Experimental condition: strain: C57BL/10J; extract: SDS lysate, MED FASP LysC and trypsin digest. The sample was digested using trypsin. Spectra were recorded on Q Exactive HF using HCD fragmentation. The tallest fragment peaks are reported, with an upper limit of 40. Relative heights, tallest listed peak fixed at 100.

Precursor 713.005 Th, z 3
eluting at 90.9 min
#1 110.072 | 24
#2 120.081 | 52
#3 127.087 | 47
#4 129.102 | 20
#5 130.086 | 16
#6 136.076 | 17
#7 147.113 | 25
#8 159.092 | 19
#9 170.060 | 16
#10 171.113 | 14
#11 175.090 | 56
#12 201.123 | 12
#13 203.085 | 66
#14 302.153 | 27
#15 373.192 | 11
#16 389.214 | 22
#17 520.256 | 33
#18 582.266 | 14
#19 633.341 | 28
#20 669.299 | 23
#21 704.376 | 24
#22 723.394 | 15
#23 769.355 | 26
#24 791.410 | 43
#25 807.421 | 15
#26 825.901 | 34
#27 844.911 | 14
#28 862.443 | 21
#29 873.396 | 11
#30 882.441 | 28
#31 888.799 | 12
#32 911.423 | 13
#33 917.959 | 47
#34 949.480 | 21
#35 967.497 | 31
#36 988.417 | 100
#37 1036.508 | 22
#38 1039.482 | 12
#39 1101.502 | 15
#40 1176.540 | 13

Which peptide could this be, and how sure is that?
RYFDSFGDLSSASAIMGNAK
How sure: very high
Also possible: -

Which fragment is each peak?
120.081 (immonium F); 129.102 (y1-18); 130.086 (y1-17); 136.076 (immonium Y); 147.113 (y1); 201.123 (y2-17); 302.153 (internal IMG); 373.192 (internal AIMG); 389.214 (y4); 520.256 (y5); 582.266 (b4); 633.341 (y6); 669.299 (b5); 704.376 (y7); 791.410 (y8); 862.443 (y9); 873.396 (b7); 949.480 (y10); 988.417 (b8); 1036.508 (y11); 1101.502 (b9)

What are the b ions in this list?
b4, b5, b7, b8 and b9.

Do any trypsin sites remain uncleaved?
1 (after R1).

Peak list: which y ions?
y1, y4, y5, y6, y7, y8, y9, y10 and y11.